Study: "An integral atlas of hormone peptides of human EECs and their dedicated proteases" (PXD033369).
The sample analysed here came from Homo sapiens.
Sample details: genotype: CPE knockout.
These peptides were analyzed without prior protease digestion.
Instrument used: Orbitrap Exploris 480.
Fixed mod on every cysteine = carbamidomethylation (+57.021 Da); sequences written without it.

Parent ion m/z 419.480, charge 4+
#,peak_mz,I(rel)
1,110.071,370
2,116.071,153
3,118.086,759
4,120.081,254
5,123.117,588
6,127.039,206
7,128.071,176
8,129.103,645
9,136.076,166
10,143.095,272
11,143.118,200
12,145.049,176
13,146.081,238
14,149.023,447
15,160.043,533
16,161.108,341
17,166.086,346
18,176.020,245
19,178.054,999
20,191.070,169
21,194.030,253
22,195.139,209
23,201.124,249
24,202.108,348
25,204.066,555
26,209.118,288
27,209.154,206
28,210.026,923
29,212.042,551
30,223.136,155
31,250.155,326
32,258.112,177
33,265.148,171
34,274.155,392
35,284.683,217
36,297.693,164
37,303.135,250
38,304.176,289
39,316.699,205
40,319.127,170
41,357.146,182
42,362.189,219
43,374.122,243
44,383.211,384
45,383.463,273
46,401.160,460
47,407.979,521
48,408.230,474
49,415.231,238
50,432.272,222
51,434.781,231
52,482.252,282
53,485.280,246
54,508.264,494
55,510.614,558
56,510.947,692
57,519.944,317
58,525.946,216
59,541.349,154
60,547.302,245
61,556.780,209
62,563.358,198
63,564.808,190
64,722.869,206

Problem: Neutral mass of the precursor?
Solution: It comes to 1673.891 Da, via (m/z − 1.00728) × 4.

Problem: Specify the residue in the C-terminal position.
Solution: Valine, written V.

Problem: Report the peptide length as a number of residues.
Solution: 14 amino acid residues.

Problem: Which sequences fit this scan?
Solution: RFKDLGEEHFKGLV
Conf.: almost certain, 99%

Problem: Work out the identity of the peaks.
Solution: [(110.07, "immonium H"), (118.09, "y1"), (120.08, "immonium F"), (265.15, "b4-H2O++"), (274.16, "b4++"), (304.18, "b2"), (415.23, "y7++"), (432.27, "b3"), (482.25, "b12+++"), (508.26, "y9++"), (519.94, "b13+++"), (547.30, "b4"), (556.78, "b9++"), (563.36, "y5"), (564.81, "y10++"), (722.87, "b12++")]

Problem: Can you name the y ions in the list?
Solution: y1, y5, y7, y9 and y10.

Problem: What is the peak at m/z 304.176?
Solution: The m/z 304.176 peak is b2, meaning the first 2 residues (RF), charge 1+.

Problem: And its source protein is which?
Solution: Albumin (ALB, P02769, Bos taurus), residues 34 to 47.